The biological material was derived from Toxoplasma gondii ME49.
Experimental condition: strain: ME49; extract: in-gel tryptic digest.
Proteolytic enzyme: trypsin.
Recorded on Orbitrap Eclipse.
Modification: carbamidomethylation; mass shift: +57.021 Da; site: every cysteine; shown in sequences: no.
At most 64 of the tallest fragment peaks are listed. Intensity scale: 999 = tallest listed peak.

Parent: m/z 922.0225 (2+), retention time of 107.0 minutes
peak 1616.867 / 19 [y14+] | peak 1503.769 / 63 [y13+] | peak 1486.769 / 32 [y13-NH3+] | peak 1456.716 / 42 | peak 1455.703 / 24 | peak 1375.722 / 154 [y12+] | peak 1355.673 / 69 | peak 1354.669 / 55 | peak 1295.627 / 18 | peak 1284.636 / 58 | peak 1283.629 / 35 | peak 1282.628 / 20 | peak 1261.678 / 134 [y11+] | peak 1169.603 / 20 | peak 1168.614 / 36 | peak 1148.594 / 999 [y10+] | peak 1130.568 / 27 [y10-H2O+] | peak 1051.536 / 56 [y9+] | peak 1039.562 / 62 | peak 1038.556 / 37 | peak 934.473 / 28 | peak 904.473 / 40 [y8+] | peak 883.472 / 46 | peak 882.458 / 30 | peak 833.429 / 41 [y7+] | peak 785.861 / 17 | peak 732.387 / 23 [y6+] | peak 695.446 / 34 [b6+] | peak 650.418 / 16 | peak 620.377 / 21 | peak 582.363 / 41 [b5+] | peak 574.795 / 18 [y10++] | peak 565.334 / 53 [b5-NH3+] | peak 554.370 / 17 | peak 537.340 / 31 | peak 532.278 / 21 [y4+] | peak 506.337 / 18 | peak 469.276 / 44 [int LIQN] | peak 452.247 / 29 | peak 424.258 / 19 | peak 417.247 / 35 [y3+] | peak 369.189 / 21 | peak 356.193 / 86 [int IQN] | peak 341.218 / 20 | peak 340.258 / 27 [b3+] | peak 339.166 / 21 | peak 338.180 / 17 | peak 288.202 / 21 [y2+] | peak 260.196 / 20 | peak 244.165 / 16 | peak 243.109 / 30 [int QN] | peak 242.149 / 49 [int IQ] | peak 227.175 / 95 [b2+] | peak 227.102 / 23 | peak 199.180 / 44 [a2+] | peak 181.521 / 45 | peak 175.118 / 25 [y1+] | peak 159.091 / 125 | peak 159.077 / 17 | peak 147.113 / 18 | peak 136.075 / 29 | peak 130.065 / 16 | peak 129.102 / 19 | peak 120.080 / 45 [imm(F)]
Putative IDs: {"LLIQNLPFATTVDELR": "99%"}
PTMs: none | Molecular formula: C84H139N21O25 | Monoisotopic mass: 1842.0251 Da | Error: +2.9 ppm | Bonds covered: 13 of 15 | Source protein: RNA recognition motif-containing protein (TGME49_318690, S8GSA5) | Protein's organism: Toxoplasma gondii